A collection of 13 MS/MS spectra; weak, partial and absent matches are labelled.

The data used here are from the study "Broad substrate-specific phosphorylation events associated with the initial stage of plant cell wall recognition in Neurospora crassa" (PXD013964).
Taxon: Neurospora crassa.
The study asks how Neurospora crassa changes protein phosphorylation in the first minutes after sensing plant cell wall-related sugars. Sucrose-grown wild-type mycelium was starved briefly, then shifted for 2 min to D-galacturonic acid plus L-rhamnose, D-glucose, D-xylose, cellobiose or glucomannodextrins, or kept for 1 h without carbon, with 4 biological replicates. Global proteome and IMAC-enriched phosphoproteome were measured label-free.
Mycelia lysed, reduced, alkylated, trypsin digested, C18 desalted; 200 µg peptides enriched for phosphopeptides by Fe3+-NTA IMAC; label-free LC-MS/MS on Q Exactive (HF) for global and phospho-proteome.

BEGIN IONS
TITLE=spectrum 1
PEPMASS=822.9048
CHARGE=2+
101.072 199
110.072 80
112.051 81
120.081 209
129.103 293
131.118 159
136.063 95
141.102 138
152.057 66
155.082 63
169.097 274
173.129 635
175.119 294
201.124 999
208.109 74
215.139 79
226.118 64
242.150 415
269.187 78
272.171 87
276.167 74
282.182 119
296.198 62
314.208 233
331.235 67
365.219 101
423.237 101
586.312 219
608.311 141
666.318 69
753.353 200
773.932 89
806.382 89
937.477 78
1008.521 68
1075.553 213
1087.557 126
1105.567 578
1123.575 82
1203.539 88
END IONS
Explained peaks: y1+ +R at 175.119, y2+ +T at 276.167, y3+ +F at 423.237, y11+ at 1203.539, b2+ +SL at 201.124, b3+ +I at 314.208, y7-H3PO4+ at 753.353, y9-H3PO4+ at 937.477, y10-H3PO4+ at 1008.521, y11-H3PO4+ at 1105.567, b3-H2O+ at 296.198, a2+ at 173.129, int(PA-CO) at 141.102, int(PA) at 169.097, int(QP) at 226.118, int(IQ) at 242.150, int(PAL) at 282.182, Imm-Q at 101.072, Imm-F at 120.081
Rank 1: SLIQPALAS[Phospho]SSSFTR
How sure: weak
Could also be: SLIQPALASS[Phospho]SSFTR (very weak); SLIQPALASSS[Phospho]SFTR (very weak); SLIQPALASSSS[Phospho]FTR (very weak)
The site of the modification is ambiguous.

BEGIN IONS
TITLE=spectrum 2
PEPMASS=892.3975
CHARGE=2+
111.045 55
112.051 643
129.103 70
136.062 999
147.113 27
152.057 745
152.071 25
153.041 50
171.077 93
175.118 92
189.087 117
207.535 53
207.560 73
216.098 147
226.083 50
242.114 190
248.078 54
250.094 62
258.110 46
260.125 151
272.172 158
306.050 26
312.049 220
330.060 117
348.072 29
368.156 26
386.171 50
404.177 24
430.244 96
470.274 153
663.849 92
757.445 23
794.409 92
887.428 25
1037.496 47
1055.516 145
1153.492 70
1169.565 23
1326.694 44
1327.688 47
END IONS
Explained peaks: y1+ +R at 175.118, y2+ +P at 272.172, y4+ +PT at 470.274, y11+ at 1153.492, b2+ +ST at 189.087, b4+ +SQ at 404.177, y9-H3PO4+ at 887.428, y11-H3PO4+ at 1055.516, y12-H3PO4+ at 1169.565, b2-H2O+ at 171.077, b3-H2O+ at 258.110, b4-H2O+ at 386.171
Rank 1: STSQLNPASSSSS[Phospho]PTPR
How sure: weak
Could also be: STSQLNPASSS[Phospho]SSPTPR (very weak); STSQLNPASS[Phospho]SSSPTPR (very weak); STSQLNPAS[Phospho]SSSSPTPR (very weak)
The site of the modification is ambiguous.

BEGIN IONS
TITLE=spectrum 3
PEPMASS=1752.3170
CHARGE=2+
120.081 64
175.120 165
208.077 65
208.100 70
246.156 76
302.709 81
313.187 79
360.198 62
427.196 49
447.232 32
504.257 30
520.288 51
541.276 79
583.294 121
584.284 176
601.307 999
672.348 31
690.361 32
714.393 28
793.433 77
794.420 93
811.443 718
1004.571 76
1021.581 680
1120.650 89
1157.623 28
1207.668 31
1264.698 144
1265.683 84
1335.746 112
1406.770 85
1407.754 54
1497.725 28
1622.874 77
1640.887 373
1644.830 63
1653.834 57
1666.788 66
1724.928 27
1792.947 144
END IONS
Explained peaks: none
Rank 1: not identified

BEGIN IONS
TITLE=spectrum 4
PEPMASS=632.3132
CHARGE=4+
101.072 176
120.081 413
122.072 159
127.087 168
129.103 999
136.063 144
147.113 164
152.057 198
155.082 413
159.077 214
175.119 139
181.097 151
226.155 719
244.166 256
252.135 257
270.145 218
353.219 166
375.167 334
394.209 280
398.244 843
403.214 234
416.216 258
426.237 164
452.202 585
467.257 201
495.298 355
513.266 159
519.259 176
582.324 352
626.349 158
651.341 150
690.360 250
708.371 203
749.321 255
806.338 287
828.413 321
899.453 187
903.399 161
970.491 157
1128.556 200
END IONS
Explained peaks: none
Rank 1: no reliable match

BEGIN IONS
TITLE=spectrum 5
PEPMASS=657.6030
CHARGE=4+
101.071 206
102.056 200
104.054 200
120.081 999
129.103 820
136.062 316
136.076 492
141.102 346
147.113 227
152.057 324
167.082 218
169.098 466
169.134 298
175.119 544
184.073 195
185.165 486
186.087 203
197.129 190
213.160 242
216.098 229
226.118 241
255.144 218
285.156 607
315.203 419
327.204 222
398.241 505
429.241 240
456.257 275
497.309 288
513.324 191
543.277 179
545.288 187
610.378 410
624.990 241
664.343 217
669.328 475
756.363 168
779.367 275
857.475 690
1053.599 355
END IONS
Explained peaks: none
Rank 1: no peptide assigned

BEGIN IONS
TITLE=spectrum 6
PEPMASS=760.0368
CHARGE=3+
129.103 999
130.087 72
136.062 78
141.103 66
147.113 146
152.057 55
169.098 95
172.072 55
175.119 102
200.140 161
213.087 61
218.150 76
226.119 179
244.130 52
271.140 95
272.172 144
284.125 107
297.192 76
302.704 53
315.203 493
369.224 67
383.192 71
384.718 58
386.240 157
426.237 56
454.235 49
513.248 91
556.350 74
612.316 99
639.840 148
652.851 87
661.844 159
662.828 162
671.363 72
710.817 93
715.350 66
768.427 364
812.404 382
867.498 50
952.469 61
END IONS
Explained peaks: y1+ +K at 147.113, y2+ +A at 218.150, y3+ +P at 315.203, y4+ +A at 386.240, y6+ +AV at 556.350, y8+ +PD at 768.427, y8++ at 384.718, y9+ +V at 867.498, b2+ +AK at 200.140, y1-H2O+ at 129.103, y1-NH3+ at 130.087, y3-H2O+ at 297.192, int(AP-CO) at 141.103, int(AP) at 169.098, int(NG) at 172.072, int(PD) at 213.087, int(DK) at 244.130, int(NGV) at 271.140, int(PDA) at 284.125, int(VPDA) at 383.192, int(PDAVA) at 454.235
Rank 1: AKNGVSSDVET[Phospho]DKVPDAVAPAK
How sure: moderate
Could also be: AKNGVSS[Phospho]DVETDKVPDAVAPAK (very weak); AKNGVS[Phospho]SDVETDKVPDAVAPAK (very weak)
The site of the modification is ambiguous.

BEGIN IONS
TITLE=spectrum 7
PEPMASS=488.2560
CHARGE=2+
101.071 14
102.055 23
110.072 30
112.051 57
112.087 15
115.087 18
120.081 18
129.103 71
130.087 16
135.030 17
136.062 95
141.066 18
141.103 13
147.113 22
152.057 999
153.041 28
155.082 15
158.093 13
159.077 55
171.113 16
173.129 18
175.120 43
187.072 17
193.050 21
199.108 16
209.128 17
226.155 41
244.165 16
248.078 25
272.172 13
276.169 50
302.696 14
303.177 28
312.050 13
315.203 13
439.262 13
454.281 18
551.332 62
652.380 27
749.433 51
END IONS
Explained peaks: y1+ +R at 175.120, b2+ +KP at 226.155, y1-NH3+ at 158.093, y4-H3PO4+ at 454.281, y5-H3PO4+ at 551.332, y5-H3PO4++ at 276.169, y6-H3PO4+ at 652.380, y7-H3PO4+ at 749.433, b2-NH3+ at 209.128, precursor-H3PO4++ at 439.262, Imm-R-NH3 at 112.087
Rank 1: KPTPPIS[Phospho]R
How sure: strong
PTMs: phosphorylation on S7
Mass error: +2.5 ppm

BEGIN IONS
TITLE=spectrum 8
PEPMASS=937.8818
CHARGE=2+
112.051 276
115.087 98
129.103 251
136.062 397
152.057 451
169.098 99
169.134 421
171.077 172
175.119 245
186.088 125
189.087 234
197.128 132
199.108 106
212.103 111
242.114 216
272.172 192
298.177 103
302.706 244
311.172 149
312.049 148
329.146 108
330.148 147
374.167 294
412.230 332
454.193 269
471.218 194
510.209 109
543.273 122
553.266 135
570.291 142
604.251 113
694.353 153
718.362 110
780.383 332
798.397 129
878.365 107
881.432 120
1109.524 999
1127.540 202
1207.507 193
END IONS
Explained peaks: y1+ +R at 175.119, y4+ +PAS[Phospho] at 510.209, b2+ +TS at 189.087, b4+ +AN at 374.167, b5+ +P at 471.218, b6+ +V at 570.291, y4-H3PO4+ at 412.230, y5-H3PO4+ at 543.273, y8-H2O+ at 878.365, y11-H3PO4+ at 1207.507, y11-H3PO4++ at 604.251, b2-H2O+ at 171.077, b3-H2O+ at 242.114, b5-NH3+ at 454.193, b6-NH3+ at 553.266, int(PA) at 169.098, int(PV-CO) at 169.134, int(AN) at 186.088, int(PV) at 197.128, int(NP) at 212.103, int(NPV) at 311.172
Rank 1: TSANPVPMT[Phospho]PASMPAS[Phospho]R
How sure: moderate
Could also be: TSANPVPMTPAS[Phospho]MPAS[Phospho]R (very weak)
The site of the modification is ambiguous.

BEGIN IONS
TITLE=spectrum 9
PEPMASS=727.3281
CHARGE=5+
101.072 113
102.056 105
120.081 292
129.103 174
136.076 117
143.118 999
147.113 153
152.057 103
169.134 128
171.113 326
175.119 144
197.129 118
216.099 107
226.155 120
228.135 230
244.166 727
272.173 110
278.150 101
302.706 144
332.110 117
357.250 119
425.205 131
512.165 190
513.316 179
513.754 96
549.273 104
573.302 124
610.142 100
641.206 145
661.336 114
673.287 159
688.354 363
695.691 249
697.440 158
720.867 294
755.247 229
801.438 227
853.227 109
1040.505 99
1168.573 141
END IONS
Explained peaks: none
Rank 1: no reliable match

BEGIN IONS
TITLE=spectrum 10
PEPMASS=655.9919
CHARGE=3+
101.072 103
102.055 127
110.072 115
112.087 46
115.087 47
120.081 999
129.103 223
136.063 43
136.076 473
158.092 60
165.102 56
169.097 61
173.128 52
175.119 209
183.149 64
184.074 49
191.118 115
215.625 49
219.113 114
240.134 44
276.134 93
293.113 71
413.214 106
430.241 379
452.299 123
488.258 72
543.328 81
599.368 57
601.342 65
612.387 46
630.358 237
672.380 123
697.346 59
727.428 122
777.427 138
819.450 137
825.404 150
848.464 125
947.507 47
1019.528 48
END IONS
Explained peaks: y1+ +R at 175.119, y4+ +PAS at 430.241, y4++ at 215.625, y5+ +L at 543.328, y6+ +S at 630.358, y7+ +F at 777.427, y8+ +A at 848.464, b5+ at 697.346, b6+ +Q at 825.404, y1-NH3+ at 158.092, b4-H3PO4+ at 452.299, b5-H3PO4+ at 599.368, b6-H3PO4+ at 727.428, b8-H3PO4+ at 1019.528, int(PA) at 169.097, int(AF-CO) at 191.118, int(AF) at 219.113, int(FQ) at 276.134, int(YE) at 293.113, Imm-Q at 101.072, Imm-E at 102.055, Imm-R-NH3 at 112.087, Imm-F at 120.081, Imm-Y at 136.076
Rank 1: RIS[Phospho]LFQYEAFSLPASR with an M+1 precursor
How sure: very strong
PTMs: phosphorylation on S3

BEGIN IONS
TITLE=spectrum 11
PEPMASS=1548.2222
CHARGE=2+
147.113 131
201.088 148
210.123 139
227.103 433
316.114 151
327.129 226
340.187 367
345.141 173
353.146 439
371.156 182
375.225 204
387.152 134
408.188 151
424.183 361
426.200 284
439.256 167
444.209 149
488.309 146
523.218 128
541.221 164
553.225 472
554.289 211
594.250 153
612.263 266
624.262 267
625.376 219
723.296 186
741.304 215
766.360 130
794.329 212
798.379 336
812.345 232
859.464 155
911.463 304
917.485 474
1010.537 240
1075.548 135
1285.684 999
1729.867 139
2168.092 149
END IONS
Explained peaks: none
Rank 1: no peptide assigned

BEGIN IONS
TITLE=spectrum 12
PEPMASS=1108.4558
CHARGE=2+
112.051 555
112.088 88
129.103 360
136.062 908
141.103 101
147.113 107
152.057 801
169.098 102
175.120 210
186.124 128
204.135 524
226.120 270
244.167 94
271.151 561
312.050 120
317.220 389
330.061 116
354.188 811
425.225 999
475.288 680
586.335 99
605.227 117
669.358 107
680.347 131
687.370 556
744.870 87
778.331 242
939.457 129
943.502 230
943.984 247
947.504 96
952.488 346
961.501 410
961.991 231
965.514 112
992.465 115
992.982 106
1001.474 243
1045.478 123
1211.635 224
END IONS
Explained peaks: none
Rank 1: unassigned

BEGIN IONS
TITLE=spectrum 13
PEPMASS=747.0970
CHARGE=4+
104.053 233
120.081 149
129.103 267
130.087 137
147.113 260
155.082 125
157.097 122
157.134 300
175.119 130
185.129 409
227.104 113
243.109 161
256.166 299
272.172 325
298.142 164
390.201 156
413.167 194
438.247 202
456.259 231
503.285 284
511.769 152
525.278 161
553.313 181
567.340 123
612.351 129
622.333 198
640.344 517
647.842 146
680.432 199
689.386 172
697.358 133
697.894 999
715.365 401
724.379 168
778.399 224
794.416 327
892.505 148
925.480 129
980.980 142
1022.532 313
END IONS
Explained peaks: none
Rank 1: none found